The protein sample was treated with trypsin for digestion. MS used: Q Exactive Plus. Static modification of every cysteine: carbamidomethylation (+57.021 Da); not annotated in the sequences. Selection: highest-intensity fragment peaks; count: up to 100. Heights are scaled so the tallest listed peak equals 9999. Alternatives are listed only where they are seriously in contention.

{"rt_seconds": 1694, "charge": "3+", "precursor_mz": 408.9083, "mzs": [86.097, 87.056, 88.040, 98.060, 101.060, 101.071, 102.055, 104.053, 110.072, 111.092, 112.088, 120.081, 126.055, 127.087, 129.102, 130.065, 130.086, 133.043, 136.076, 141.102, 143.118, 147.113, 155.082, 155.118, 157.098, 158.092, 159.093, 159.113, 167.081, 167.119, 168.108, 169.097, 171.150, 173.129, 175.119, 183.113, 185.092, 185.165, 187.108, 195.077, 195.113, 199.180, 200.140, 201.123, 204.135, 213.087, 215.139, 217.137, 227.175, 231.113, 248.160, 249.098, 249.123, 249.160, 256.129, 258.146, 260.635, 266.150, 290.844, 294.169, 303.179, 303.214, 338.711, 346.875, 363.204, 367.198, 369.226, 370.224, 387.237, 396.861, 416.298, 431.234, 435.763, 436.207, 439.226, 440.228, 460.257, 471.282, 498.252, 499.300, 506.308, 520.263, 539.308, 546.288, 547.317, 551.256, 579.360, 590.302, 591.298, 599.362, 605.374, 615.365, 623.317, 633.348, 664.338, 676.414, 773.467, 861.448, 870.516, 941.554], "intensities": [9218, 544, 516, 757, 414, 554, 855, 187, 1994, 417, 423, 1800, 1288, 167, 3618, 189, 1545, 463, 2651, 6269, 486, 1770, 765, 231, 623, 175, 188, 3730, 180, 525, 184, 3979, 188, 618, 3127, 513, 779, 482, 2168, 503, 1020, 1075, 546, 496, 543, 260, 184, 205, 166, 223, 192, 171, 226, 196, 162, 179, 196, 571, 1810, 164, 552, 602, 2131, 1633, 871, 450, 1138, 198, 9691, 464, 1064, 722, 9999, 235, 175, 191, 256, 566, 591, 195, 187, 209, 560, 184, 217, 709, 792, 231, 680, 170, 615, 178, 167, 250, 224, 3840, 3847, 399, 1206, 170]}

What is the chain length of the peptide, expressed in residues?
11 amino acid residues.

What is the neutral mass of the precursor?
First m/z − 1.00728, then × 3: 1223.703 Da.

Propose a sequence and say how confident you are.
VSPAPPPYLKR - 0.99

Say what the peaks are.
175.119 -> y1+; 303.214 -> y2+; 416.298 -> y3+; 579.360 -> y4+; 676.414 -> y5+; 338.711 -> y5++; 773.467 -> y6+; 387.237 -> y6++; 870.516 -> y7+; 435.763 -> y7++; 941.554 -> y8+; 471.282 -> y8++; 346.875 -> y9+++; 187.108 -> b2+; 158.092 -> y1-NH3+; 200.140 -> y3-NH3++; 169.097 -> b2-H2O+; 266.150 -> b3-H2O+; 159.113 -> a2+; 157.098 -> internal-SP-CO; 167.081 -> internal-SP-H2O; 167.119 -> internal-PP-CO; 185.092 -> internal-SP; 195.113 -> internal-PP; 256.129 -> internal-SPA; 363.204 -> internal-PAPP; 460.257 -> internal-PAPPP; 623.317 -> internal-PAPPPY; 86.097 -> imm L/I; 112.088 -> imm R-NH3; 136.076 -> imm Y